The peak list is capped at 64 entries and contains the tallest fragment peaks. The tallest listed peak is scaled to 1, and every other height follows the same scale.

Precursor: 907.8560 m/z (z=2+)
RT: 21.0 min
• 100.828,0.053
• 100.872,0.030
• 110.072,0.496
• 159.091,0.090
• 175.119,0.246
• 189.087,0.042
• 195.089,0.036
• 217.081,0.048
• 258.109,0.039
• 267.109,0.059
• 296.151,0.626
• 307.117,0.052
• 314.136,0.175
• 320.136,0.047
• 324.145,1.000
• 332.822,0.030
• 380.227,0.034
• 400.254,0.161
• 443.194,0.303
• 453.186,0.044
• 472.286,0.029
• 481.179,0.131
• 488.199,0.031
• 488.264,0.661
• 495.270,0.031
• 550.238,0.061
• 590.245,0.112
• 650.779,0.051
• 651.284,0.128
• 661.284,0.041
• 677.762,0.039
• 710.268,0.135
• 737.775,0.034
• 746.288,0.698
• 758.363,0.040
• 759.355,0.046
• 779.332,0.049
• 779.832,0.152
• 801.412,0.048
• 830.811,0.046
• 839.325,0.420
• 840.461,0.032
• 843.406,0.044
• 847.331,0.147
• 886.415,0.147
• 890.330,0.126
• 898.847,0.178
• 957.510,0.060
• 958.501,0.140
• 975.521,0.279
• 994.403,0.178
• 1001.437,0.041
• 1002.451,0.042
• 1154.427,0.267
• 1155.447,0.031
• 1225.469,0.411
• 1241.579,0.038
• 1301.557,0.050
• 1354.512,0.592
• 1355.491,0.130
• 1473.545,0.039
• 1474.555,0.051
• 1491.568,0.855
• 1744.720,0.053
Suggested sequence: HWHEAC(+57.02)FHC(+57.02)SQC(+57.02)R (prob. 99%)
Precursor mass error: -0.5 ppm; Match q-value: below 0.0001; Protein: Four and a half LIM domains protein 2 (FHL2, Q14192); Protein positions: 60-72; Organism: Homo sapiens; Measured neutral mass: 1813.697 Da
Matched peaks: b2 (324.145), y11 (1491.568), y11 2+ (746.288), a2 (296.151), y10 (1354.512), Imm-H (110.072), y12 2+ (839.325), y9 (1225.469), b3-H2O (443.194), y8 (1154.427), y1 (175.119), precursor-H2O 2+ (898.847), y7 (994.403), y6 (847.331), y5 (710.268), b4 (590.245), Imm-W (159.091), y4 (550.238), HE internal (267.109), y11-NH3 (1474.555), y12-NH3 2+ (830.811), WHE internal (453.186), b5 (661.284), y10 2+ (677.762), y11-H2O (1473.545), y11-NH3 2+ (737.775)

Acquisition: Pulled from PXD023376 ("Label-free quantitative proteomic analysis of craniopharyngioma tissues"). Source organism: Homo sapiens. Sample details: material: tumor tissue; clinical group: adamantinomatous craniopharyngioma. Digested with trypsin. Instrument: Q Exactive Plus (fragmentation by HCD).